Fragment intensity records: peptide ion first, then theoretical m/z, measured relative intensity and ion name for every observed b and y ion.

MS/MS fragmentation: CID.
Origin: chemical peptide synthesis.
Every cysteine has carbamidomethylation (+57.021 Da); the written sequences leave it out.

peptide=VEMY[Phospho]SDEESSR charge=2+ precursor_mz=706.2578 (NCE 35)
229.118	9	b2
262.151	2	y2
349.183	10	y3
360.159	3	b3
478.226	9	y4
592.202	100	y9++
603.188	15	b4
607.268	9	y5
656.724	16	y10++
690.220	5	b5
722.295	8	y6
805.247	6	b6
809.327	29	y7
934.290	4	b7
1052.357	24	y8
1063.333	10	b8
1150.365	2	b9
1183.397	33	y9
1237.397	1	b10

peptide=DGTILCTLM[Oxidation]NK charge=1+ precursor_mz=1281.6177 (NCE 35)
408.191	3	y3
500.271	3	b5
521.275	6	y4
622.323	7	y5
660.302	2	b6
761.350	3	b7
782.354	17	y6
874.434	14	b8
895.438	17	y7
1008.522	5	y8
1021.469	5	b9
1109.569	4	y9
1135.512	7	b10
1166.591	100	y10

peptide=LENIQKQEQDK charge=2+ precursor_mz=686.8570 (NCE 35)
243.134	8	b2
262.140	7	y2
357.177	22	b3
390.198	7	y3
452.230	3	y7++
470.261	9	b4
492.261	1	b8++
508.772	4	y8++
519.241	14	y4
556.291	2	b9++
565.794	100	y9++
598.320	4	b5
613.804	4	b10++
630.315	31	y10++
647.299	30	y5
726.414	3	b6
775.394	39	y6
854.473	9	b7
903.453	38	y7
983.516	15	b8
1016.537	16	y8
1111.574	9	b9
1130.580	13	y9
1226.601	21	b10

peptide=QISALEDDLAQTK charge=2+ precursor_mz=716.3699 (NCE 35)
242.150	8	b2
248.160	12	y2
376.219	12	y3
447.256	25	y4
513.303	8	b5
560.340	12	y5
595.799	12	y11++
642.346	4	b6
675.367	12	y6
790.394	54	y7
919.437	100	y8
985.484	4	b9
1032.521	46	y9
1056.521	8	b10
1103.558	12	y10
1184.579	8	b11
1190.590	58	y11

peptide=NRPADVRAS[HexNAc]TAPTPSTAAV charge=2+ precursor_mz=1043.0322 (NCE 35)
439.241	1	b4
545.293	7	y6
554.268	75	b5
653.337	3	b6
743.393	2	y8
770.889	2	b13++
809.438	2	b7
814.430	2	y9
862.932	1	b15++
913.456	2	b16++
915.478	2	y10
948.974	5	b17++
984.493	10	b18++
986.011	1	y18++
1276.627	1	y12
1342.671	2	b11
1432.728	5	y13
1531.796	100	y14
1646.823	1	y15
1814.913	8	y17

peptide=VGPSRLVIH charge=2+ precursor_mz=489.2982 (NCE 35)
156.077	36	y1
157.097	3	b2
269.161	18	y2
341.182	3	b4
355.221	1	b7++
368.229	2	y3
411.763	57	b8++
439.764	40	y8++
481.313	19	y4
497.283	2	b5
610.367	4	b6
637.414	2	y5
709.436	33	b7
724.446	3	y6
821.499	8	y7
822.520	100	b8
878.521	3	y8

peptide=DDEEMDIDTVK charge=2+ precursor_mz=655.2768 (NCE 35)
360.104	25	b3
462.256	25	y4
489.146	50	b4
540.250	75	y9++
620.187	50	b5
690.367	50	y6
735.214	25	b6
821.407	50	y7
848.298	75	b7
950.450	25	y8
1163.441	100	b10

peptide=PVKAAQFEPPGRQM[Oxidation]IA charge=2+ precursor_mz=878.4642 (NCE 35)
325.223	5	b3
396.261	7	b4
436.237	2	b8++
467.298	7	b5
478.233	1	y4
595.356	17	b6
634.334	4	y5
639.851	1	b12++
691.356	6	y6
703.881	4	b13++
742.425	28	b7
777.398	23	b14++
780.404	23	y14++
788.408	14	y7
829.938	4	y15++
833.940	48	b15++
871.467	35	b8
885.461	100	y8
968.520	7	b9
1014.504	31	y9
1065.573	2	b10
1122.594	2	b11
1161.572	30	y10
1278.695	15	b12
1289.631	16	y11
1360.668	15	y12
1406.754	2	b13
1431.705	14	y13

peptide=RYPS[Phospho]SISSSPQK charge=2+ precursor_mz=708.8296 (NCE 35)
275.171	12	y2
317.164	3	y6++
320.172	65	b2
372.224	72	y3
373.706	13	y7++
392.673	7	b6++
417.224	3	b3
436.189	4	b7++
459.256	43	y4
479.705	5	b8++
500.721	5	y9++
523.221	7	b9++
546.288	41	y5
549.247	1	y10++
571.748	19	b10++
584.223	2	b4
630.779	16	y11++
633.320	100	y6
635.777	27	b11++
671.255	23	b5
746.404	65	y7
784.339	3	b6
833.436	6	y8
871.371	9	b7
958.403	7	b8
1000.435	12	y9
1045.435	26	b9
1097.487	98	y10
1142.488	13	b10
1260.551	8	y11
1270.546	29	b11

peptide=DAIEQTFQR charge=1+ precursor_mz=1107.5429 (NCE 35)
450.246	1	y3
551.294	2	y4
658.304	2	b6
679.352	20	y5
808.395	2	y6
921.479	2	y7
992.516	100	y8

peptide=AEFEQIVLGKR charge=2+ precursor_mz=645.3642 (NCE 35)
201.087	4	b2
303.214	4	y2
343.240	2	y6++
348.155	7	b3
360.235	32	y3
407.269	4	y7++
471.790	7	y8++
473.319	37	y4
477.198	7	b4
545.324	100	y9++
572.388	53	y5
605.257	8	b5
609.846	10	y10++
685.472	34	y6
718.341	12	b6
813.531	37	y7
817.409	12	b7
930.493	8	b8
942.573	17	y8
987.515	2	b9
1089.641	13	y9
1115.609	1	b10

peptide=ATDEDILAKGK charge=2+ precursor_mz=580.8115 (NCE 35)
173.092	4	b2
204.134	21	y2
288.119	6	b3
315.221	2	y6++
332.229	22	y3
372.734	3	y7++
403.266	48	y4
417.162	8	b4
437.256	21	y8++
494.769	100	y9++
507.759	2	b10++
516.350	65	y5
532.189	24	b5
545.293	71	y10++
629.434	56	y6
645.273	19	b6
744.461	59	y7
758.357	17	b7
829.394	19	b8
873.504	34	y8
957.489	4	b9
988.531	66	y9
1014.510	8	b10
1089.579	2	y10

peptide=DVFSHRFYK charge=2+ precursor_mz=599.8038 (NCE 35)
215.103	9	b2
310.176	8	y2
362.171	6	b3
371.685	5	b6++
375.706	6	y5++
419.222	24	y6++
445.219	17	b7++
449.203	3	b4
457.245	10	y3
492.756	100	y7++
526.751	35	b8++
542.290	82	y8++
586.262	3	b5
613.346	18	y4
742.363	14	b6
750.405	27	y5
837.437	40	y6
889.432	14	b7
984.505	21	y7
1052.495	25	b8

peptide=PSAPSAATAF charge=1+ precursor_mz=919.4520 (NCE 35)
353.182	3	b4
440.214	6	b5
511.251	13	b6
582.288	40	b7
664.330	100	y7
683.336	30	b8
735.367	37	y8
754.373	84	b9